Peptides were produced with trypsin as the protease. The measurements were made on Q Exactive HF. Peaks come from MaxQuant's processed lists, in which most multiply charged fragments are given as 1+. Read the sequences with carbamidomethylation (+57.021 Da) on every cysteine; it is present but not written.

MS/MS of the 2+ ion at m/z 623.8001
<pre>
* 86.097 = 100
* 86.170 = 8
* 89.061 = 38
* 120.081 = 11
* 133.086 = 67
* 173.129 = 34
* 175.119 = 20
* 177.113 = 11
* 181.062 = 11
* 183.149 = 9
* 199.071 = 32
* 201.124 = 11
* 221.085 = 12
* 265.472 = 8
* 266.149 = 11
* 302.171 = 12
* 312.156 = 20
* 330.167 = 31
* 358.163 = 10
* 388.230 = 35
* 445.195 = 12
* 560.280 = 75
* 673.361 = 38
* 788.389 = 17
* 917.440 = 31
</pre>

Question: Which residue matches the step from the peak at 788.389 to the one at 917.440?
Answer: Between the peaks lies a gap of 129.051, matching glutamate (E), for which the residue mass is 129.043.

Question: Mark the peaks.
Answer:
* 175.119 = y1
* 388.230 = y3
* 560.280 = y5
* 673.361 = y6
* 788.389 = y7
* 917.440 = y8
* 330.167 = b3
* 199.071 = b2-H2O
* 312.156 = b3-H2O
* 302.171 = a3
* 173.129 = SL-CO internal
* 201.124 = SL internal
* 358.163 = LED internal
* 445.195 = SLED internal
* 86.097 = immonium L/I

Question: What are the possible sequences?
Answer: [Acetyl]-SSLEDLGDVNR
Confidence: almost certain, 99%
Could also be: -